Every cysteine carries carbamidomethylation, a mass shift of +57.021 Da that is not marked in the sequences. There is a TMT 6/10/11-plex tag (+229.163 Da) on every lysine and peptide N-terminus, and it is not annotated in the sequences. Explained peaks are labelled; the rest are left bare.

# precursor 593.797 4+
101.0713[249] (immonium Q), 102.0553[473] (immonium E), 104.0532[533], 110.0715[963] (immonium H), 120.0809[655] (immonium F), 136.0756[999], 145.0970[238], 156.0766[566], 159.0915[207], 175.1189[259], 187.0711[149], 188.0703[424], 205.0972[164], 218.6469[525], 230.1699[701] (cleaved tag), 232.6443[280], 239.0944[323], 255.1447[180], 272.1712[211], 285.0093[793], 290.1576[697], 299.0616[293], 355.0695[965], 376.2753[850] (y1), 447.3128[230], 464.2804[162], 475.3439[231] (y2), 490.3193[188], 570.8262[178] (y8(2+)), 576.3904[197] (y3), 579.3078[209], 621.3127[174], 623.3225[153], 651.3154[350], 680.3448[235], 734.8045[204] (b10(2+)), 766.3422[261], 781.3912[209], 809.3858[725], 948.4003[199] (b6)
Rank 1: DTEEEDFHVDQVTTVK with a sodium ion in place of a proton (+21.982 Da) (unlocalised) (0.40)
Neutral mass: 2371.159 Da

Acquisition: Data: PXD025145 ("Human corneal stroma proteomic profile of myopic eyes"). The biological source of the sample is Homo sapiens. The sample: run type: fraction series; material: corneal stroma tissue (surgical lenticule); clinical group: myopia; tmt channels: low myopia (3 pools) and high myopia (3 pools); fraction: fraction 2. Protease: trypsin. Which instrument and fragmentation? Q Exactive and HCD.